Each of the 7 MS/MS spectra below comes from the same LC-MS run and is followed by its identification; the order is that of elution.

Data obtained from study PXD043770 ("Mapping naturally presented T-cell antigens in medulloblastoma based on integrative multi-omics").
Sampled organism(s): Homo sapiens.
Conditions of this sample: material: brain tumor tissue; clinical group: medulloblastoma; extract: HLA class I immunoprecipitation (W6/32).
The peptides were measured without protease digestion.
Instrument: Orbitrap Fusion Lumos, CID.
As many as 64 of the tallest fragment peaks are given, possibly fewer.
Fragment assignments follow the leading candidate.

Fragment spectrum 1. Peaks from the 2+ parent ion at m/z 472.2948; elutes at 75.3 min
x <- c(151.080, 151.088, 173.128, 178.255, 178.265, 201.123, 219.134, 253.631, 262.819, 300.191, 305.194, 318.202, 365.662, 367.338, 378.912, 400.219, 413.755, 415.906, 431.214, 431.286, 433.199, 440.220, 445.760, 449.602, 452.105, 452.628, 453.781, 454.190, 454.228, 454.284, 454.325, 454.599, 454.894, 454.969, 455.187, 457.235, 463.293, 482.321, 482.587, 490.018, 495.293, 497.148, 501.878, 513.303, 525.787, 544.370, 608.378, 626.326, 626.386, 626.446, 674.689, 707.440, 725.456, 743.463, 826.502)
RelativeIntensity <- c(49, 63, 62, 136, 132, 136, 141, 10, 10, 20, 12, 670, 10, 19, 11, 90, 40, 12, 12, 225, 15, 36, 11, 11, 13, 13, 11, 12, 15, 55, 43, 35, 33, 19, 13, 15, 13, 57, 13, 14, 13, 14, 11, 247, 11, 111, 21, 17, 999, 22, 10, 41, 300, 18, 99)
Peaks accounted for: 219.134 = y(2), 318.202 = y(3), 431.286 = y(4), 544.370 = y(5), 743.463 = y(7), 201.123 = b(2), 400.219 = b(4), 513.303 = b(5), 626.386 = b(6), 725.456 = b(7), 826.502 = b(8), 300.191 = y(3)-H2O, 495.293 = b(5)-H2O, 608.378 = b(6)-H2O, 707.440 = b(7)-H2O, 173.128 = a(2), 463.293 = p-H2O 2+
Proposed sequence: SIAQIIVTV (confidence 0.99)
Elemental formula: C43H78N10O13
Precursor mass error: +0.1 ppm
Bond coverage: 6 of 8

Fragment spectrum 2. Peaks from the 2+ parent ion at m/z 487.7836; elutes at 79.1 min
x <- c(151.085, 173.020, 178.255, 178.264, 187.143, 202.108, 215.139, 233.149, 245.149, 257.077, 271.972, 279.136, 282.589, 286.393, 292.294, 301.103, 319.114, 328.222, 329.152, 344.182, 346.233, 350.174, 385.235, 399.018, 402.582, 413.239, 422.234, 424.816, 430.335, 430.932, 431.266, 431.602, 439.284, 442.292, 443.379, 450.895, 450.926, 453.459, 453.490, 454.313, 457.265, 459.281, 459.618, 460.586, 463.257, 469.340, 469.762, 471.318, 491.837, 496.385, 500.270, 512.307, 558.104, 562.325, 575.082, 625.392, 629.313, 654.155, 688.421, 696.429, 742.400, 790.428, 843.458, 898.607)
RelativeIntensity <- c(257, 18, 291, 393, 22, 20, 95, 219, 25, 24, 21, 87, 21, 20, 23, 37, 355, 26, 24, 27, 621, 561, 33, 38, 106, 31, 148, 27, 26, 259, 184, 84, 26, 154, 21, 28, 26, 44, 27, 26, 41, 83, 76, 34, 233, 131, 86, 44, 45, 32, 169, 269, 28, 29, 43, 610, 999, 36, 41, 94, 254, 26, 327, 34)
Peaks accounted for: 279.136 = y(2), 350.174 = y(3), 463.257 = y(4), 562.325 = y(5), 790.428 = y(7), 413.239 = b(4), 512.307 = b(5), 625.392 = b(6), 696.429 = b(7), 843.458 = b(8), 215.139 = y(2)-CH4SO
Proposed sequence: ALVEVIAM[Oxidation]I (confidence 0.99)
Elemental formula: C44H79N9O13S
Precursor mass error: +0.9 ppm
Bond coverage: 6 of 8
Likely co-fragmented peptide: ALSDLEITL (2+, m/z 487.77): 233.149 = y(2), 346.233 = y(3), 500.270 = b(5), 629.313 = b(6), 742.400 = b(7)

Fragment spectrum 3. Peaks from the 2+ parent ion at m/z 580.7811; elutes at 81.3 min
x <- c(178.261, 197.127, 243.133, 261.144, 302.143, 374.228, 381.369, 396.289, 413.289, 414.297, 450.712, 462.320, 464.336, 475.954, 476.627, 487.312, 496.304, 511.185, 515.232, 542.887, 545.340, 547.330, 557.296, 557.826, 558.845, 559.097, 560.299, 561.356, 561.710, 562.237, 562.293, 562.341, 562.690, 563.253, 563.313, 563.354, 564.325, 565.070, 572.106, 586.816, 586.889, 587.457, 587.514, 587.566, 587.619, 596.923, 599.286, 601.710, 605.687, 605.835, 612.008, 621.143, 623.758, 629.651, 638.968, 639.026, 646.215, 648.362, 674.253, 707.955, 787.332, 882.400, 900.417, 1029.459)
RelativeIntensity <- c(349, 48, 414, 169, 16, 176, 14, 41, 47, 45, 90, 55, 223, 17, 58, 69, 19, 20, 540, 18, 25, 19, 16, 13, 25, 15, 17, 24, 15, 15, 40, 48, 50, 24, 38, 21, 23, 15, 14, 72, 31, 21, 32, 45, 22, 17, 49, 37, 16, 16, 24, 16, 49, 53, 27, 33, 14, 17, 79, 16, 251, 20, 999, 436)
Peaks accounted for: 261.144 = y(2), 374.228 = y(3), 487.312 = y(4), 511.185 = b(4), 674.253 = b(5), 787.332 = b(6), 900.417 = b(7), 1029.459 = b(8), 243.133 = y(2)-H2O, 882.400 = b(7)-H2O
Proposed sequence: FM[Oxidation]SEYLIEL (confidence 0.99)
Elemental formula: C54H81N9O17S
Precursor mass error: +0.5 ppm
Bond coverage: 5 of 8

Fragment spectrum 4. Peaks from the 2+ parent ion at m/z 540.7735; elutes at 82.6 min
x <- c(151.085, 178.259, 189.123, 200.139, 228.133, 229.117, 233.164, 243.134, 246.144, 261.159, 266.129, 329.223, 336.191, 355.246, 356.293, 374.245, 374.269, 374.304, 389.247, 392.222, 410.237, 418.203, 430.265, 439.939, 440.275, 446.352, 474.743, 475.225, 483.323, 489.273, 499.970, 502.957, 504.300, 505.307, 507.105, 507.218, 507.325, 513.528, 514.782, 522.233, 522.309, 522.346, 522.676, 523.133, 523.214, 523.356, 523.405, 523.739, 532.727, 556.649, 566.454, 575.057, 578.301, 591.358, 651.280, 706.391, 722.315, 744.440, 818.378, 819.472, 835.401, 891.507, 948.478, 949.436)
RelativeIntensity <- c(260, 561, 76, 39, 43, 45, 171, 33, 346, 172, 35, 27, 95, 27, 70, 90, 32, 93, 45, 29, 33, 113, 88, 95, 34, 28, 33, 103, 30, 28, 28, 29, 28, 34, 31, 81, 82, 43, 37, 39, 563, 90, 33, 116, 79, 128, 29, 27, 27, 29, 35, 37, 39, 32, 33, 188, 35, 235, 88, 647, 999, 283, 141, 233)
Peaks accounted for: 246.144 = y(2), 430.265 = y(4), 228.133 = b(2), 651.280 = b(5), 722.315 = b(6), 835.401 = b(7), 949.436 = b(8), 229.117 = y(2)-NH3, 948.478 = y(8)-H2O, 818.378 = b(7)-NH3, 200.139 = a(2)
Proposed sequence: NLFEM[Oxidation]AINL (confidence 0.99)
Elemental formula: C48H77N11O15S
Precursor mass error: +0.3 ppm
Bond coverage: 5 of 8
Likely co-fragmented peptide: FLIDRVFGI (2+, m/z 540.32): 189.123 = y(2), 261.159 = b(2), 336.191 = y(3), 374.245 = b(3), 489.273 = b(4), 591.358 = y(5), 706.391 = y(6), 744.440 = b(6), 819.472 = y(7), 891.507 = b(7)

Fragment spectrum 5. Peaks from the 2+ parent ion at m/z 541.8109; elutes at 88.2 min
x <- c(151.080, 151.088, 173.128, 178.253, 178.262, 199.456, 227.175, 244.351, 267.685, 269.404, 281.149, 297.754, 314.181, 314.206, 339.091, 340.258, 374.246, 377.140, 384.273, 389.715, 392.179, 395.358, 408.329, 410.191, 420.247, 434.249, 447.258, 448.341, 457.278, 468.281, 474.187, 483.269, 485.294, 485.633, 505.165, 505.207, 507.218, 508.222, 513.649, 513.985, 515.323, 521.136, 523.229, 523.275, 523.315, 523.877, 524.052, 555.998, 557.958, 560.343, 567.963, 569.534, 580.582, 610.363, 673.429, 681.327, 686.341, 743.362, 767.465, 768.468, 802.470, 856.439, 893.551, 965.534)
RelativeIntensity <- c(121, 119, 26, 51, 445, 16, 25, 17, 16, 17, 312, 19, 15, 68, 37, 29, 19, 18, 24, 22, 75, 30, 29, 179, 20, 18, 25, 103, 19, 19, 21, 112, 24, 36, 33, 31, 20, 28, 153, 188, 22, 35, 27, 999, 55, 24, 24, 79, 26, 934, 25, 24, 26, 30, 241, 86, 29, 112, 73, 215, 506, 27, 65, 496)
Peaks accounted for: 281.149 = y(2), 410.191 = y(3), 523.275 = y(4), 686.341 = y(5), 743.362 = y(6), 856.439 = y(7), 227.175 = b(2), 340.258 = b(3), 560.343 = b(5), 673.429 = b(6), 802.470 = b(7), 965.534 = b(8), 392.179 = y(3)-H2O, 447.258 = int LIGY
Proposed sequence: ILIGYLEYV (confidence 0.99)
Elemental formula: C54H83N9O14
Precursor mass error: +1.2 ppm
Bond coverage: 7 of 8

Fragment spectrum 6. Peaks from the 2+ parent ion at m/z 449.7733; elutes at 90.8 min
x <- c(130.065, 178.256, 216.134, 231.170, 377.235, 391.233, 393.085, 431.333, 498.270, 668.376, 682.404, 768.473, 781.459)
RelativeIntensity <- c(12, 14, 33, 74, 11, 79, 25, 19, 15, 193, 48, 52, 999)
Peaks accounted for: 231.170 = y(2), 498.270 = b(4), 668.376 = b(6), 781.459 = b(7)
Proposed sequence: TPWLGLIV (confidence 0.90)
Elemental formula: C45H71N9O10
Precursor mass error: -0.4 ppm
Bond coverage: 3 of 7

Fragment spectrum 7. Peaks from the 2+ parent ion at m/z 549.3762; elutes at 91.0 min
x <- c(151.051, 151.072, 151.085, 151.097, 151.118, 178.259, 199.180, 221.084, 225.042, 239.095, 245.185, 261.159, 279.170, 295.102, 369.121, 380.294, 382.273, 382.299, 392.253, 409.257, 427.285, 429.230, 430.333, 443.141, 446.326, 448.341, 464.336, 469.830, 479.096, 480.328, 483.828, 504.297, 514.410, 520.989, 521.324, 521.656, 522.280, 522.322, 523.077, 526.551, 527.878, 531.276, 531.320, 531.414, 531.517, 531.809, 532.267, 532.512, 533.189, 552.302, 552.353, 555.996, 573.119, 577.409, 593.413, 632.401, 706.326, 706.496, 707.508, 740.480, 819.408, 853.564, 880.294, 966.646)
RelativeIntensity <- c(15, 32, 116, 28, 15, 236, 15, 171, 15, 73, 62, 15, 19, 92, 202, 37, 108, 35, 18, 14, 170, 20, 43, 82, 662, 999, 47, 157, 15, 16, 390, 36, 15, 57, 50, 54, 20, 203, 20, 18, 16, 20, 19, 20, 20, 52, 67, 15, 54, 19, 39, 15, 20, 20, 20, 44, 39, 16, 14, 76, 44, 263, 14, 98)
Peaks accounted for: 245.185 = y(2), 480.328 = b(4), 593.413 = b(5), 740.480 = b(6), 853.564 = b(7), 427.285 = b(7) 2+, 966.646 = b(8), 483.828 = b(8) 2+
Proposed sequence: LPLRLFLII (confidence 0.99)
Elemental formula: C56H96N12O10
Precursor mass error: +0.6 ppm
Bond coverage: 5 of 8